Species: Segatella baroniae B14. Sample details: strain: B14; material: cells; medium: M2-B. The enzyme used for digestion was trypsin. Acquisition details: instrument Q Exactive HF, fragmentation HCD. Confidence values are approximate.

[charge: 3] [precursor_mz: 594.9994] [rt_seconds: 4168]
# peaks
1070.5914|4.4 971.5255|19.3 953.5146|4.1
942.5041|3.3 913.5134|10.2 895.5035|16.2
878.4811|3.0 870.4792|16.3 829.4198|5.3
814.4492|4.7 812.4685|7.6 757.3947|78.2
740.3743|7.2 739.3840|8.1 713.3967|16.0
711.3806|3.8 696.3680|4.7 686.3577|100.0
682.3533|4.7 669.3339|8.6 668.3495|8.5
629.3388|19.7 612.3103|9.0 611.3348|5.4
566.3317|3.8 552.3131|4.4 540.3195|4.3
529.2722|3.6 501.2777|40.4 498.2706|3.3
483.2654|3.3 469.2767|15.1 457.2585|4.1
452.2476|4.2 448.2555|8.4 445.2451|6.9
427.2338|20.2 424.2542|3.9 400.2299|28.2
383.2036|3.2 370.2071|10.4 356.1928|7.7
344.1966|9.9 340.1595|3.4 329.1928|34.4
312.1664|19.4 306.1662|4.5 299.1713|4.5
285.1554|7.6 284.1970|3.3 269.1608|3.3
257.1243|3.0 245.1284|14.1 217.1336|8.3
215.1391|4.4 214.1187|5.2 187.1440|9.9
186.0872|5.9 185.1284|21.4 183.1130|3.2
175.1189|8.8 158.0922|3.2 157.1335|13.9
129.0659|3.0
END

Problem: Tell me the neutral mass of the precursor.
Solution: M = (m/z − 1.00728) × 3 = 1781.976 Da.

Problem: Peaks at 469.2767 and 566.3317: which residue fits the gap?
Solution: Between the peaks lies a gap of 97.0550, matching proline (P), for which the residue mass is 97.0528.

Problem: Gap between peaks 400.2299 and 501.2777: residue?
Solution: Observed 101.0478, residue mass 101.0477, matched to threonine (T).

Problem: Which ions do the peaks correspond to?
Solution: 129.07 (int(AG)), 157.13 (a2), 158.09 (y1-NH3), 175.12 (y1), 185.13 (b2), 186.09 (int(NA)), 187.14 (int(TI-CO)), 214.12 (int(VN)), 215.14 (int(TI)), 217.13 (int(PF-CO)), 245.13 (int(PF)), 257.12 (int(AGQ)), 284.20 (b3), 285.16 (int(AVN)), 306.17 (y6-H2O++), 312.17 (y3-NH3), 329.19 (y3), 344.20 (int(PFV)), 356.19 (int(AVNA)), 370.21 (int(IAGQ)), 383.20 (y4-NH3), 400.23 (y4), 427.23 (y9-NH3++), 445.25 (int(PFVT)), 452.25 (b5-NH3), 469.28 (b5), 483.27 (y5-H2O), 501.28 (y5), 566.33 (b6), 612.31 (y6-NH3), 629.34 (y6), 668.35 (y7-H2O), 669.33 (y7-NH3), 686.36 (y7), 696.37 (b7-NH3), 713.40 (b7), 739.38 (y8-H2O), 740.37 (y8-NH3), 757.39 (y8), 812.47 (b8), 870.48 (y9), 895.50 (b9-H2O), 913.51 (b9), 953.51 (y10-H2O), 971.53 (y10), 1070.59 (y11)

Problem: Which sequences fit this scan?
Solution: LAVNAPFVTIAGQTAPGR, probability 99%

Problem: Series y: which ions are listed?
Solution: y1, y3, y4, y5, y6, y7, y8, y9, y10 and y11.

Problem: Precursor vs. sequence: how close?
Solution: Computed m/z 595.0002, giving -1.4 ppm error.

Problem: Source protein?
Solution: Uncharacterized protein (PBR_1468, D8DTI4), residues 369 to 386.